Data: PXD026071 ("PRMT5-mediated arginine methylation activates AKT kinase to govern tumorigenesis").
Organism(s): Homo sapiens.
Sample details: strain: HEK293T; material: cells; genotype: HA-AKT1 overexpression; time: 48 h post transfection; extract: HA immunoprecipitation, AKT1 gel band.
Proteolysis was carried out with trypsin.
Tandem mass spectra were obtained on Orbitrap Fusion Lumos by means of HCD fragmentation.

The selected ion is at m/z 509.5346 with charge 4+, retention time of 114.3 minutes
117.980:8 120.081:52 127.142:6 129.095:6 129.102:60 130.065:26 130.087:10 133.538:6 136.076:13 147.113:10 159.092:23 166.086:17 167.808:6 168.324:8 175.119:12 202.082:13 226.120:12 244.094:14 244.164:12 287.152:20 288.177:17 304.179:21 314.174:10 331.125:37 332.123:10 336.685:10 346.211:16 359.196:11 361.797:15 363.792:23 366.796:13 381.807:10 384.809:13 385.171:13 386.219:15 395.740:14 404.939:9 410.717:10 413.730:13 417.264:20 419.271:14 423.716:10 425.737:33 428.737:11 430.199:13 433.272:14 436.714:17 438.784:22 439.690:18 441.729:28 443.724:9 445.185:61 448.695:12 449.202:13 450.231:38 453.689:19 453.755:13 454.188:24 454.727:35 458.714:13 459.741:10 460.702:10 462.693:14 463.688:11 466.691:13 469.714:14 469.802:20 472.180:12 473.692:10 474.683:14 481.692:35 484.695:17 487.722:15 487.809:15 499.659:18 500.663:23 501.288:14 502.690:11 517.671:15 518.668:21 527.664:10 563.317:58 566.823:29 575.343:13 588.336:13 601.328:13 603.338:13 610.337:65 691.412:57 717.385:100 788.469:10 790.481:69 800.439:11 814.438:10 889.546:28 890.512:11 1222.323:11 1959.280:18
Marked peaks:
ion	m/z
Imm-F	120.081
Imm-W	159.092
y1	175.119
b2-NH3	287.152
b2	304.179
SNE internal	331.125
y6^2	346.211
b5^2	359.196
y7^2	395.740
b3	417.264
y4	450.231
y9-NH3^2	501.288
y5	563.317
y10^2	566.823
a4	575.343
y11-H2O^2	601.328
b4	603.338
y11^2	610.337
y6	691.412
b5	717.385
y7	790.481
y8	889.546
Likeliest peptide: FRLWNVSNEVVKLSTSR
Estimated probability: 99%
Not ruled out: none
Molecular formula: C91H147N27O26 | Monoisotopic mass: 2034.1011 Da | Precursor error: +4.0 ppm | Explained intensity: 38% | Cleavages seen: 12 of 16 | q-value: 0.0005 | Protein: GATOR2 complex protein WDR24 (WDR24, Q96S15) | Residues: 687-703 | Taxon: Homo sapiens | Measured neutral mass: 2034.109 Da | Residues whose order the peaks leave open: F1-R2, N8-E9, S14-S16